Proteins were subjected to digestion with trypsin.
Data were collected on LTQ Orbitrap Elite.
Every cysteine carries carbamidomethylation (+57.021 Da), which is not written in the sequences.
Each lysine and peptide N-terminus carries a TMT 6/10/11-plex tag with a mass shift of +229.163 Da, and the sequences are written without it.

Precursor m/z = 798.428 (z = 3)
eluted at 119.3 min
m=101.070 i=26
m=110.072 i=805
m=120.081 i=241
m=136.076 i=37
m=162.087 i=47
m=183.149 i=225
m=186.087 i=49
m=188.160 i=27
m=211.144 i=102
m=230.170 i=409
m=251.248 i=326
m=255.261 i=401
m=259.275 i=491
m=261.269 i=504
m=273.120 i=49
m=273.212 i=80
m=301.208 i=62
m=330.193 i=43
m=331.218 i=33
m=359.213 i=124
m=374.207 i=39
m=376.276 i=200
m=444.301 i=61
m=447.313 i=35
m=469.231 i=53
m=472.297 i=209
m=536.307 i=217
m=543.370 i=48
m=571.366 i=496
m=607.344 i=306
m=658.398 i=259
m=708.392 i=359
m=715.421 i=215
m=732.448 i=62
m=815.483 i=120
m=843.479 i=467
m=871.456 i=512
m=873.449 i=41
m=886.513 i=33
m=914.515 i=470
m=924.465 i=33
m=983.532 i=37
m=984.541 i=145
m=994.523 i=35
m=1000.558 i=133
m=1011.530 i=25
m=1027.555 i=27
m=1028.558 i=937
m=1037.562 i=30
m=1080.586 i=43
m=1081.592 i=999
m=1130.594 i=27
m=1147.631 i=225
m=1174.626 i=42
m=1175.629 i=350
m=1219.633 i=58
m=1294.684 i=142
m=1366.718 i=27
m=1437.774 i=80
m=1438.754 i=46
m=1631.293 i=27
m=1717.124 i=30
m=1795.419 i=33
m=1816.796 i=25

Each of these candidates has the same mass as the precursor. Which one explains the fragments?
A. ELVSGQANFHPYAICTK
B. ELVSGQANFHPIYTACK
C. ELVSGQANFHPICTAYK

The peptide is ELVSGQANFHPIYTACK (B). Number of matched b and y ions: 12 for A, 16 for B and 13 for C.

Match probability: 0.99
Peak assignments: 1081.592 = y7 | 1028.558 = b8 | 110.072 = imm H | 871.456 = y5 | 571.366 = b3 | 914.515 = b7 | 843.479 = b6 | 230.170 = tag ion | 708.392 = y4 | 1175.629 = b9 | 607.344 = y3 | 658.398 = b4 | 120.081 = imm F | 1147.631 = a9 | 183.149 = internal PI-CO | 536.307 = y2 | 715.421 = b5 | 472.297 = b2 | 376.276 = y1 | 984.541 = y6 | 1294.684 = b10-H2O | 1000.558 = a8 | 359.213 = b1 | 815.483 = a6 | 211.144 = internal PI | 444.301 = a2 | 186.087 = internal GQ | 273.120 = internal SGQ | 543.370 = a3 | 374.207 = internal PIY | 136.076 = imm Y | 331.218 = a1 | 101.070 = imm Q | 1011.530 = b8-NH3